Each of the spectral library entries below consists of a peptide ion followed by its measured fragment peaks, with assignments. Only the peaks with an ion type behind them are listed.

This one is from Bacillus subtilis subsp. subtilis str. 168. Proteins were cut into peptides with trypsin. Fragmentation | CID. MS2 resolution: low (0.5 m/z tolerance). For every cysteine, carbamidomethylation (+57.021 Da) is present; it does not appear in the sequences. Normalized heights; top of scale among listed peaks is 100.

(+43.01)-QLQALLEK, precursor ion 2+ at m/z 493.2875
172.09	30	b1
258.23	4	y2-H2O
276.15	20	y2
285.19	20	b2
389.24	42	y3
396.22	31	b3-NH3
413.23	8	b3
467.32	9	b4-NH3
502.39	29	y4
573.45	74	y5
580.34	15	b5-NH3
597.40	25	b5
684.47	4	y6-NH3
693.36	20	b6-NH3
701.54	54	y6
710.41	21	b6
796.54	8	y7-H2O
814.53	100	y7
822.48	10	b7-NH3
839.46	14	b7
How sure: good